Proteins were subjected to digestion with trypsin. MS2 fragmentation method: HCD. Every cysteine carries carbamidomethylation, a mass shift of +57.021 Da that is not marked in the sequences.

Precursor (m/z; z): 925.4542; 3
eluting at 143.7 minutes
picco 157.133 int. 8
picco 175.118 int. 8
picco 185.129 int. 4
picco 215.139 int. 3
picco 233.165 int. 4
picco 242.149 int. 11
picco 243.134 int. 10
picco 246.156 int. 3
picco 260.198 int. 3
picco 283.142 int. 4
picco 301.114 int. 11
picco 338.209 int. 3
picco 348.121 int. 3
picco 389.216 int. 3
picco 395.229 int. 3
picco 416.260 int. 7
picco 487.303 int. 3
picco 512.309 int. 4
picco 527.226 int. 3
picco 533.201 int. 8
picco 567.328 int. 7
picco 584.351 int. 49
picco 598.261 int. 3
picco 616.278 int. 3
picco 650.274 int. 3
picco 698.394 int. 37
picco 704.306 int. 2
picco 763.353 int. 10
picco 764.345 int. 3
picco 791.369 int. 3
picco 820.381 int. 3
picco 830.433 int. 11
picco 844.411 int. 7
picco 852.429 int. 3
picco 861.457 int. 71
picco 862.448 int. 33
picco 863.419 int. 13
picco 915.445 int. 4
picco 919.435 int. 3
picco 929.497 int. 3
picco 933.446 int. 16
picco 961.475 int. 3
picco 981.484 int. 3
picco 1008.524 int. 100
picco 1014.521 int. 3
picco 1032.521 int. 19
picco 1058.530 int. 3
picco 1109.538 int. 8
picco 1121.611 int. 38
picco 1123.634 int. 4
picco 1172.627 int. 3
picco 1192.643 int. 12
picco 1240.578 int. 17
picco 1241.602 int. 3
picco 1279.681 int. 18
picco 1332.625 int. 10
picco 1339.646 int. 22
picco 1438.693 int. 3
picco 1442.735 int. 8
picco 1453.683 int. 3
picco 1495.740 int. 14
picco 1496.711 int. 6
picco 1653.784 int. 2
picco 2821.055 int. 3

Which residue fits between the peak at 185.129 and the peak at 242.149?
The distance between the peaks is 57.020, which fits the residue mass of glycine (G), 57.021.

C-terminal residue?
R = arginine.

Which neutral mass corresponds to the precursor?
2773.341 Da, the result of (m/z minus 1.00728) times 3.

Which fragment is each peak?
y1 +R 175.12
y2 +A 246.16
y4 +GL 416.26
y5 +A 487.30
y6 +P 584.35
y7 +N 698.39
y8 +Y 861.46
y9 +F 1008.52
y10 +I 1121.61
y11 +A 1192.64
y12 +S 1279.68
y13 +Y 1442.74
b2 +AL 185.13
b3 +G 242.15
b7 616.28
b8 +F 763.35
b10 +VA 933.45
b11 +V 1032.52
b14 +AND 1332.63
y6-NH3 567.33
y16-NH3²⁺ 863.42
b6-H2O 527.23
b7-H2O 598.26
b9-H2O 844.41
b10-H2O 915.45
b11-H2O 1014.52
a2 157.13
int NPA 283.14
int AND 301.11
int AFVA 389.22

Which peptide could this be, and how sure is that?
ALGMGDAFVAVANDYSAIFYNPAGLAR, probability 0.99

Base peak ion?
You are looking at y9 at m/z 1008.524, which corresponds to the last 9 residues (FYNPAGLAR), charge 1+.

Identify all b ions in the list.
b2, b3, b7, b8, b10, b11 and b14.

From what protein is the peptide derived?
Conjugal transfer protein TraF (AZI87_03280, A0A162GJC7, Bdellovibrio bacteriovorus), residues 39 to 65; the same sequence is also encoded elsewhere (other genes: 1).